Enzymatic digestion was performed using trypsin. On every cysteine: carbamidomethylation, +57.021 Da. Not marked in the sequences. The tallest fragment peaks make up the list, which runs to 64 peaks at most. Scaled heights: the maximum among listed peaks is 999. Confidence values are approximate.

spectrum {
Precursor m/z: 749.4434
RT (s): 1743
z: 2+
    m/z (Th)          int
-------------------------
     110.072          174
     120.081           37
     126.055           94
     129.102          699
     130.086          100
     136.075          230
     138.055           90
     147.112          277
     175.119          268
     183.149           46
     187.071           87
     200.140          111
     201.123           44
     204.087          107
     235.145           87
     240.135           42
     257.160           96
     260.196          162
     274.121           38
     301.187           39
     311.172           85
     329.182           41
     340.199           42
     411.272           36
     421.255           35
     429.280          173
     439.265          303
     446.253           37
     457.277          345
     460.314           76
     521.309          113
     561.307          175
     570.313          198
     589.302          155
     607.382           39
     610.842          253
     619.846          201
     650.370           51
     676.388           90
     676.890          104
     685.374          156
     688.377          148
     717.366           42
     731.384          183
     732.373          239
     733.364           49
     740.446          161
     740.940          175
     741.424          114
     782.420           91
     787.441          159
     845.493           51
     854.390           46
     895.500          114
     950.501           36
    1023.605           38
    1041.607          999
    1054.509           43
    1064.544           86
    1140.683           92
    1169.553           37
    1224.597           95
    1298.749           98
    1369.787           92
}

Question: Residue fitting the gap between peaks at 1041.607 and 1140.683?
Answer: Observed 99.076, residue mass 99.068, matched to valine (V).

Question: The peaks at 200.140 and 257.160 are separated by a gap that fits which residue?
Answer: For a gap of 57.020, the match is glycine (G), with residue mass 57.021.

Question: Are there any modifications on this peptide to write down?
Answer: None to report.

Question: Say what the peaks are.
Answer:
110.072 imm. H
120.081 imm. F
129.102 y1-H2O
130.086 y1-NH3
147.112 y1
200.140 b2
201.123 TV internal
240.135 b3-NH3
257.160 b3
260.196 y2
329.182 AGTV internal
340.199 b4-H2O
429.280 a5
439.265 b5-H2O
446.253 b9++
457.277 b5
460.314 y4
521.309 y9++
561.307 b11-H2O++
570.313 b11++
607.382 y5
610.842 b12-H2O++
619.846 b12++
676.388 b13++
676.890 y13-NH3++
740.446 p-H2O++
740.940 p-NH3++
845.493 y7
1023.605 y9-H2O
1041.607 y9
1140.683 y10
1298.749 y12
1369.787 y13

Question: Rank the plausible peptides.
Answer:
1. KAGTVPVTHFTVIK, confident